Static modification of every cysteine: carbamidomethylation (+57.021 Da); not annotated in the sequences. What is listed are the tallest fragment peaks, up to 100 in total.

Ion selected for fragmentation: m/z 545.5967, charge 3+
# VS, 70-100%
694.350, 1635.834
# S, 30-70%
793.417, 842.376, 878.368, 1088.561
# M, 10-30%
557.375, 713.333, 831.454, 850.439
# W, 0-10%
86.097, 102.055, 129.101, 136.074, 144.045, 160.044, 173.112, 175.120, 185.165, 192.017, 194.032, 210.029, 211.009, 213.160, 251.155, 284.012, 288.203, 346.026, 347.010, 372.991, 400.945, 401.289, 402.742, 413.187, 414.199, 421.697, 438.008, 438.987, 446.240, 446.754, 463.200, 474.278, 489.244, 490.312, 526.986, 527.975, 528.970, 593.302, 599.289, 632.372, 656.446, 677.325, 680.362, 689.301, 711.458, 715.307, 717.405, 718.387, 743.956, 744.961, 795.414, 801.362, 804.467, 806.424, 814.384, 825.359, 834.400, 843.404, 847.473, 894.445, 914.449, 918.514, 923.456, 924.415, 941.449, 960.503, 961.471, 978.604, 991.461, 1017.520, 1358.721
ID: LHYANNEVTFNGQK
P(correct): 90%
Modified residues: none
Chemical formula: C72H107N21O23
Monoisotopic mass: 1633.7849 Da
Precursor mass error: -10.1 ppm
Intensity explained: 40%
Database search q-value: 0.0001
Order not fixed by the main ion series: L1-H2, Y3-N5, N11-K14
What each peak is: [(86.097, "Imm-L/I"), (102.055, "Imm-E"), (129.101, "y1-H2O"), (136.074, "Imm-Y"), (251.155, "b2"), (413.187, "b7-NH3^2"), (421.697, "b7^2"), (446.240, "y4"), (593.302, "y5"), (599.289, "b5"), (677.325, "y6-NH3"), (694.350, "y6"), (713.333, "b6"), (793.417, "y7"), (814.384, "a7"), (825.359, "b7-NH3"), (842.376, "b7"), (924.415, "b8-NH3"), (941.449, "b8")]

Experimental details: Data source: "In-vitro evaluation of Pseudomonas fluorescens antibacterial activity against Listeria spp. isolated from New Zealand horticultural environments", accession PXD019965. Sample source (organism): Pseudomonas fluorescens. Recorded for this sample: material: cells; medium: BHI broth; time: 24 h growth; extract: whole-cell lysate, tryptic digest. The protein sample was treated with trypsin for digestion. MS instrument: TripleTOF 6600.